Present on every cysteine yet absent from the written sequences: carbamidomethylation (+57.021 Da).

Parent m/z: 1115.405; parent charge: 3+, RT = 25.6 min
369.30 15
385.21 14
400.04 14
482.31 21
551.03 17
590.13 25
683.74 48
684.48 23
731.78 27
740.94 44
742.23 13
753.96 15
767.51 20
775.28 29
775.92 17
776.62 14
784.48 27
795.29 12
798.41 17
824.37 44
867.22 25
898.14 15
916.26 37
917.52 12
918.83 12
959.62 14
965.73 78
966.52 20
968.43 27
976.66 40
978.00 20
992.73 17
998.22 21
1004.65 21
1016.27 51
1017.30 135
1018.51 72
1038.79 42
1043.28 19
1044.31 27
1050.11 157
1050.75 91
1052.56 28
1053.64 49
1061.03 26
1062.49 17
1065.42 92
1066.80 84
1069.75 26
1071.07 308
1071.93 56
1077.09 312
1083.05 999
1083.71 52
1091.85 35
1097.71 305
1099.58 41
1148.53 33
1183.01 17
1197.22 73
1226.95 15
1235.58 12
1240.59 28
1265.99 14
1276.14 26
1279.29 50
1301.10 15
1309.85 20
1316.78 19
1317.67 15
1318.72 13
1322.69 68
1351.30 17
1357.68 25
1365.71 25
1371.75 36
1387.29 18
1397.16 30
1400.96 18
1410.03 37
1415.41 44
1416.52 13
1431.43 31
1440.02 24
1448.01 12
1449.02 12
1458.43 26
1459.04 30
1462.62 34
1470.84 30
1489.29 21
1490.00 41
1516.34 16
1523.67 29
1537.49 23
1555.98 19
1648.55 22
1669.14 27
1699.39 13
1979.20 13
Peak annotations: 590.13 [y10++] | 775.28 [y14-H3PO4++] | 824.37 [y14++] | 916.26 [y16-H3PO4++] | 1017.30 [y18-H3PO4++] | 1050.75 [y9] | 1061.03 [y19-H3PO4++] | 1066.80 [y18++] | 1083.05 [p-H3PO4+++] | 1240.59 [y22++] | 1415.41 [b15] | 1416.52 [b15 13C] | 1462.62 [y13-H2O] | 1523.67 [y29-H3PO4++]
Shortlist: {"VTNDSSSSSSSSSSDS(+79.97)DS(+79.97)DGEEHDSDRAPPR": "fairly confident"}
Theoretical neutral mass: 3343.1907 Da
Explained intensity: 33%
Order not shown by the fragments: V1-S9, S14-D15, S16-D17, S18-E21, H23-R31

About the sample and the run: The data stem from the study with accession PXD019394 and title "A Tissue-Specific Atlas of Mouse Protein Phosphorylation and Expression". Sampled organism(s): Mus musculus. Sample conditions: run type: fraction series; material: testis; extract: phosphopeptides, SCX-IMAC enrichment; fraction: 10. Proteolysis was carried out with trypsin. Spectra were acquired by CID fragmentation; the instrument was LTQ Orbitrap. Low-resolution MS/MS; allow 0.5 m/z on fragment masses.